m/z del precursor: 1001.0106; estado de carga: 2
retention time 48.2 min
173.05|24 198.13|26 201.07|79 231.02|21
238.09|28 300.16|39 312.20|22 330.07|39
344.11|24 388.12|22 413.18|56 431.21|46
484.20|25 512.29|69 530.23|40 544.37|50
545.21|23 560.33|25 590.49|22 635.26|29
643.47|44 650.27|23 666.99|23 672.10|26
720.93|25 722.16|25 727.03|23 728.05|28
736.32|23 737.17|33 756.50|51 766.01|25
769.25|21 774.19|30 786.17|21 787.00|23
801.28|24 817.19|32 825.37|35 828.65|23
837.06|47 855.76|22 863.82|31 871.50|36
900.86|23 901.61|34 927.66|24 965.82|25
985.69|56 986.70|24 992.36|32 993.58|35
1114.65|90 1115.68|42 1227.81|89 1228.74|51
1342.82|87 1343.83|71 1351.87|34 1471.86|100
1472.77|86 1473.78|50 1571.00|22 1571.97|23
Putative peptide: AEETVEDIENDIVRIQK (prob. 99%)
Modified residues: none | Elemental formula: C84H141N23O33 | Calculated mass: 2000.0062 Da | Explained intensity: 63% | Species: Ruminiclostridium cellulolyticum | Measured neutral mass: 2000.007 Da | Order taken from the database: R14-K17
Assigned peaks: 173.05 = a2; 201.07 = b2; 312.20 = b3-H2O; 330.07 = b3; 413.18 = b4-H2O; 431.21 = b4; 512.29 = b5-H2O; 530.23 = b5; 544.37 = y4; 545.21 = y4 isotope; 643.47 = y5; 672.10 = y11++; 736.32 = y12++; 756.50 = y6; 774.19 = b7; 786.17 = y13++; 871.50 = y7; 900.86 = y15++; 965.82 = y16++; 985.69 = y8; 986.70 = y8 isotope; 992.36 = precursor-H2O++; 1114.65 = y9; 1115.68 = y9 isotope; 1227.81 = y10; 1228.74 = y10 isotope; 1342.82 = y11; 1343.83 = y11 isotope; 1471.86 = y12; 1472.77 = y12 isotope; 1571.00 = y13; 1571.97 = y13 isotope

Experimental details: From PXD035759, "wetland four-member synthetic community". Cell pellets lysed in SDS/DTT buffer at 60 °C, TCA/acetone precipitation, filter-aided sample preparation with Trypsin/LysC digestion; 2D-LC-MS/MS, label-free, on an Orbitrap instrument. Recorded for this sample: organism: Ruminiclostridium cellulolyticum + Desulfovibrio vulgaris + Methanospirillum hungatei + Methanosaeta concilii; strain: H10 + Hildenborough + JF-1 + GP6; material: cells (quad-culture cell pellet); medium: modified VM medium with 10 g/L cellulose. Proteins were subjected to digestion with trypsin. For these measurements the instrument was LTQ Orbitrap Elite and fragmentation was done by HCD. Fragment m/z values are accurate only to about 0.5.